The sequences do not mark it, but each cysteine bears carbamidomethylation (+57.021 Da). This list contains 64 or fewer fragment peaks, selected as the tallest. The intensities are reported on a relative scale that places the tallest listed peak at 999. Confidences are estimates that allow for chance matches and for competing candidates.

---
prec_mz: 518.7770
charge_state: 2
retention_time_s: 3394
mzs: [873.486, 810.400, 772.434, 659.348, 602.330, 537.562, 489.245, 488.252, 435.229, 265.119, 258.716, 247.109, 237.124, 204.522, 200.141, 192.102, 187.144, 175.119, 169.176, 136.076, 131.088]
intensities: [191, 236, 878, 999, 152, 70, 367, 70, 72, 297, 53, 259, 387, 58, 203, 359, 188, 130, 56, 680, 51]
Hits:
1. YTIGLGQER | 99%
Modifications: none
Elemental formula: C45H73N13O15
Calculated monoisotopic mass: 1035.5349 Da
Intensity explained: 77%
Protein match: Hydroxymethylglutaryl-CoA synthase (BV898_14294, A0A1W0W885)
Location: 65-73
Order not fixed by the main ion series: G6-E8
Peak labels:
  175.119 y_1
  489.245 y_4
  602.330 y_5
  659.348 y_6
  772.434 y_7
  873.486 y_8
  265.119 b_2
  435.229 b_4
  247.109 b_2-H2O
  237.124 a_2
  136.076 immonium Y

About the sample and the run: Organisms in this study: Ramazzottius varieornatus and Hypsibius exemplaris. Two tardigrade species with different desiccation tolerance were compared by proteomics of their isolated storage cells, aiming to identify protein differences that could explain the tolerance disparity. Storage cells were isolated from starved adult animals of each species. Recorded for this sample: material: storage cells; treatment: starved 48 h. Enzyme used for proteolysis: trypsin. MS instrument: Orbitrap Exploris 480 | fragmentation: HCD.